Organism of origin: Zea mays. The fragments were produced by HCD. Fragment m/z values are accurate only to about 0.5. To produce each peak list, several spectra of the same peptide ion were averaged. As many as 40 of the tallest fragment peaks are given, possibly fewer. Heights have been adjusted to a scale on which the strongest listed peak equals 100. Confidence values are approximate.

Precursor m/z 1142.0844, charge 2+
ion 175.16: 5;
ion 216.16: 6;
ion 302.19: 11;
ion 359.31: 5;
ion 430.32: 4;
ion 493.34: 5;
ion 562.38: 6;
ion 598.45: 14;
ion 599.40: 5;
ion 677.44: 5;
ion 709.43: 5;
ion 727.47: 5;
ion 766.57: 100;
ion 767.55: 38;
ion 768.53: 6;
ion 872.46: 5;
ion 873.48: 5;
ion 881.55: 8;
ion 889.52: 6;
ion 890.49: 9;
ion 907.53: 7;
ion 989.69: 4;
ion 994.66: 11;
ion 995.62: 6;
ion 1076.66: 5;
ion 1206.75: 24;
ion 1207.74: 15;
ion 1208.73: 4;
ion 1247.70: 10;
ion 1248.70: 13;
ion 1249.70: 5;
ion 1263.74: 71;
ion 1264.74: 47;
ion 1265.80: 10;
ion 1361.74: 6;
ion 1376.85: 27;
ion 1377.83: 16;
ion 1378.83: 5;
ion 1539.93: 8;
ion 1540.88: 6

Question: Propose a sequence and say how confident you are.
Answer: SVDLNTNYIGPDLDPAPAALAR - confident

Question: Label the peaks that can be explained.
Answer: y1 175.16 | y3 359.31 | y4 430.32 | y6 598.45 | y8 766.57 | y9 881.55 | y10 994.66 | y12 1206.75 | y13 1263.74 | y14 1376.85 | y15 1539.93 | b3 302.19 | b8 907.53 | b7-NH3 727.47 | b8-H2O 889.52 | b8-NH3 890.49 | y6 isotope 599.40 | y8 isotope 767.55 | y10 isotope 995.62 | y12 isotope 1207.74 | y13 isotope 1264.74 | y14 isotope 1377.83 | y15 isotope 1540.88

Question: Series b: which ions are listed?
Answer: b3 and b8.